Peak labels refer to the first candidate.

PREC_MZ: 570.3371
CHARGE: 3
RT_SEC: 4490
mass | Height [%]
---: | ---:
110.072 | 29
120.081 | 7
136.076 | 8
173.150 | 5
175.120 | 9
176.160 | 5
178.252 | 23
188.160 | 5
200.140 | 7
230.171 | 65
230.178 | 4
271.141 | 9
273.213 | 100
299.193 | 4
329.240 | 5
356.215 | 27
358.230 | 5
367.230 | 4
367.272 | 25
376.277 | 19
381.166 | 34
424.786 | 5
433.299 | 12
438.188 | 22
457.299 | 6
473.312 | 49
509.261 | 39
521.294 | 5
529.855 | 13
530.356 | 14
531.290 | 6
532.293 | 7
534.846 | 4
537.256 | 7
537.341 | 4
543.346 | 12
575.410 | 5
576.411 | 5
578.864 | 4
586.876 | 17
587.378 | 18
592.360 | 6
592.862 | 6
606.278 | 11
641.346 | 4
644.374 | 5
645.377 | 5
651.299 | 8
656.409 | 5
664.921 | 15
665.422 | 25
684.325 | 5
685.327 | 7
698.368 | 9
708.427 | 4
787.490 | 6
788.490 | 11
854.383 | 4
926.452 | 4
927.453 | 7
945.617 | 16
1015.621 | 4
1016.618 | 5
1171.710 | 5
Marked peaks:
| m/z | ion |
|---|---|
| 376.277 | y1 |
| 367.272 | y2^2+ |
| 424.786 | y3^2+ |
| 945.617 | y4 |
| 473.312 | y4^2+ |
| 529.855 | y5^2+ |
| 586.876 | y6^2+ |
| 664.921 | y8^2+ |
| 381.166 | b1 |
| 438.188 | b2 |
| 537.256 | b3 |
| 651.299 | b4 |
| 656.409 | y8-NH3^2+ |
| 509.261 | a3 |
| 271.141 | internal-GVN |
| 230.171 | whole tag |
| 530.356 | y5^2+ 13C |
| 587.378 | y6^2+ 13C |
Candidate sequences:
1) (tmt)-C(triox)GVNLPDK(tmt)K(tmt), probability 90%
Formula: C65[13C]12H132N15[15N]3O22S
Intensity explained: 45%
Backbone bonds with an ion: 8 of 8
Species: Desulfitobacterium hafniense

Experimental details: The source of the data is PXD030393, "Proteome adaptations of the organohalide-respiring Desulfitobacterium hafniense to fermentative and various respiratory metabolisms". The specimen is from Desulfitobacterium hafniense DCB-2. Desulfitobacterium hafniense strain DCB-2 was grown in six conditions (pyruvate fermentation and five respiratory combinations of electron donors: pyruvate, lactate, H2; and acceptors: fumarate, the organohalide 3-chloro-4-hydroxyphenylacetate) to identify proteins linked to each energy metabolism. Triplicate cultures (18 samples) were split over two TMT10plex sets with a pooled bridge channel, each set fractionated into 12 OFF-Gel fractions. Conditions of this sample: strain: DCB-2; material: cells; extract: OFF-Gel peptide fraction; fraction: 05. Proteolysis was carried out with trypsin. Peptides were fragmented with HCD and the spectra were recorded on Orbitrap Fusion Lumos.